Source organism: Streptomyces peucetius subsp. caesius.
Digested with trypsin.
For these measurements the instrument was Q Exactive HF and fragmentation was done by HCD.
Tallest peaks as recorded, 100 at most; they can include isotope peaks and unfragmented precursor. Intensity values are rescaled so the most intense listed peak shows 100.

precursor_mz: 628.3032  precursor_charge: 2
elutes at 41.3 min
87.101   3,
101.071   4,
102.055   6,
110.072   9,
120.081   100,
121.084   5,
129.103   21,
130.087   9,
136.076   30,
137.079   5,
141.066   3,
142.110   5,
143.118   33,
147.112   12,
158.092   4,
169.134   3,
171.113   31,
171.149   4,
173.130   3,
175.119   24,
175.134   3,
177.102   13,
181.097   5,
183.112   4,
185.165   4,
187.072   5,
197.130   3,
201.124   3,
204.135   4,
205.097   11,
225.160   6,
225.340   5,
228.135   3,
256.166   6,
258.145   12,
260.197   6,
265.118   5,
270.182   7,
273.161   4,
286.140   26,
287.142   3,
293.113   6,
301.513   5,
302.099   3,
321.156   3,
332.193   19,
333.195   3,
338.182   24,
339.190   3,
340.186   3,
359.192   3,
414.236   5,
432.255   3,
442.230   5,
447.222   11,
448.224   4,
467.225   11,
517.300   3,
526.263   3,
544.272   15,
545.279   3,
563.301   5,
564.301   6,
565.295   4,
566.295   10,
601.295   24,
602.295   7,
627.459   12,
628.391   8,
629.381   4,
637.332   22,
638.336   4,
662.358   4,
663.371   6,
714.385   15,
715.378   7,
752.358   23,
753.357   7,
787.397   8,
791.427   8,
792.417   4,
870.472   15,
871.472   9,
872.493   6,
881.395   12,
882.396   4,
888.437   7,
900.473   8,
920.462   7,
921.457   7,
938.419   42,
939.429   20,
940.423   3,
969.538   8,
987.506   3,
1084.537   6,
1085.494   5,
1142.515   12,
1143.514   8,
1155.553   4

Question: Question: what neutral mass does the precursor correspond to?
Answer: Using (m/z − 1.00728) × 2, the mass is 1254.592 Da.

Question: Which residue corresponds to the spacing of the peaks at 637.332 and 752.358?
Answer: Difference 115.026, in line with aspartate (D) (residue mass 115.027).

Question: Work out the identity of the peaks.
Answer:
y1 +R 175.12
y2 +Y 338.18
y3 +E 467.23
y4 +V 566.30
y5 +A 637.33
y6 +D 752.36
y7 +E 881.40
y8 +G 938.42
y9 +F 1085.49
y10 +G 1142.52
b2 +LG 171.11
y1-NH3 158.09
y2-NH3 321.16
a2 143.12
internal GF-CO 177.10
internal GE 187.07
internal GF 205.10
internal EY-CO 265.12
internal DAV 286.14
internal EY 293.11
internal GED 302.10
E immonium 102.06
F immonium 120.08
Y immonium 136.08
F immonium M+1 121.08
Y immonium M+1 137.08
internal DAV M+1 287.14
y5 M+1 638.34
y6 M+1 753.36
y7 M+1 882.40
y8 M+1 939.43
y10 M+1 1143.51

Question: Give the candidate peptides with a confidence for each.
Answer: LGFGEDAVEYR
How sure: 0.99
Alternative assignments: none in contention

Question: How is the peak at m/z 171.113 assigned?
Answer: mz=171.113; ion=b2; description=the first 2 residues (LG), charge 1+